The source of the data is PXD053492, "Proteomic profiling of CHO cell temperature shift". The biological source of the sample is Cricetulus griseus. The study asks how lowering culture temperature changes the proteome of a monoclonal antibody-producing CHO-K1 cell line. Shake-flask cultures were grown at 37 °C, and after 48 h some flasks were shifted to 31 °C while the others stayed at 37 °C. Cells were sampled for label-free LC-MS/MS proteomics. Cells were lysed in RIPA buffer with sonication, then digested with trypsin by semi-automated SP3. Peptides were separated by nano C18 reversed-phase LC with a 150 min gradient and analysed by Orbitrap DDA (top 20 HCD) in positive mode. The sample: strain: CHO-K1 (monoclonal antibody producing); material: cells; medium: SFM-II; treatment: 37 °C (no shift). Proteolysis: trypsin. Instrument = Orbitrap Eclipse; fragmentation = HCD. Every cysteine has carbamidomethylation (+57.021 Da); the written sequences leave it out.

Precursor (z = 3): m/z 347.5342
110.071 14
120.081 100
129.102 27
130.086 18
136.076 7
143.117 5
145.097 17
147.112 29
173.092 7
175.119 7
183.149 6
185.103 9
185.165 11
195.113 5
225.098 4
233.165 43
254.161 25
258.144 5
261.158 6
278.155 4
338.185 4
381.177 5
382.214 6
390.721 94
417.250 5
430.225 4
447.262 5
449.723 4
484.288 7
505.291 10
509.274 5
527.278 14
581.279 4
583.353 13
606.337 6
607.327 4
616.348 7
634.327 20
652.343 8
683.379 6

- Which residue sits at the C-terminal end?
  That is lysine (K).

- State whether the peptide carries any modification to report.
  None to report.

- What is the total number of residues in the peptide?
  It contains 9 residues.

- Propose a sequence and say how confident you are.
  FLPRPPGEK
Posterior probability: 90%
Close rivals: FLLFMKNK (prob. 5%)
Different peptides fit this precursor.

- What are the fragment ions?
  y1 (147.112) | y4 (430.225) | y5 (527.278) | y6 (683.379) | y7²⁺ (390.721) | y8²⁺ (447.262) | b2 (261.158) | y1-H2O (129.102) | y1-NH3 (130.086) | y2-H2O (258.144) | y5-H2O (509.274) | a2 (233.165) | int. PP (195.113) | int. PR (254.161) | int. PPGE (381.177) | int. PRPPGE (634.327) | F immonium (120.081)

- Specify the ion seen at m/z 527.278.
  mz=527.278; ion=y5; description=the last 5 residues (PPGEK), charge 1+